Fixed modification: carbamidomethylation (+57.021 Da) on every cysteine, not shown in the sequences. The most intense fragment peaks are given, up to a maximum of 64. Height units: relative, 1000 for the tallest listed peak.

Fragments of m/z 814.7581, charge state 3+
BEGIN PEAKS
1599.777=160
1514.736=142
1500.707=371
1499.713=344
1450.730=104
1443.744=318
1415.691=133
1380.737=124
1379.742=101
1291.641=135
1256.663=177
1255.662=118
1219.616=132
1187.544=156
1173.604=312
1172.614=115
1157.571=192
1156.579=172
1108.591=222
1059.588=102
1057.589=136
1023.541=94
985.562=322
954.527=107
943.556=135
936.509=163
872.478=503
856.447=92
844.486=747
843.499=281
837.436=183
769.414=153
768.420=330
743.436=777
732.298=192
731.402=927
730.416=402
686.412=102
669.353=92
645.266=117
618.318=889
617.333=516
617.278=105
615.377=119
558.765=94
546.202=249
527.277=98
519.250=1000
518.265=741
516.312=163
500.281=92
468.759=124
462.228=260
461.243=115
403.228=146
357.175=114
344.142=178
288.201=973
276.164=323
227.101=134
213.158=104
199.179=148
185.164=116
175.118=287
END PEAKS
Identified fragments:
mz,ion
175.118,y1 +R
276.164,y2 +T
462.228,y4 +GQ(deam)
519.250,y5 +G
618.318,y6 +V
731.402,y7 +L
844.486,y8 +I
943.556,y9 +V
1173.604,y11 +DD
527.277,b5
768.420,b8 +AGL
954.527,b10 +SV
1156.579,b12 +SD
1499.713,b15 +IDD
837.436,b9-H2O
936.509,b10-H2O
1023.541,b11-H2O
344.142,internal DID
357.175,internal LQD
1500.707,b15 isotope
Possible identities:
  VALQDAGLSVSDIDDVILVGGQ(deam)TR (highly likely)
Elemental formula: C104H176N28O39; Theoretical neutral mass: 2441.2649 Da; Precursor error: -5.1 ppm; Bonds covered: 13 of 23; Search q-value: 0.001

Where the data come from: enzyme=trypsin. Acquisition: HCD on Orbitrap Fusion Lumos.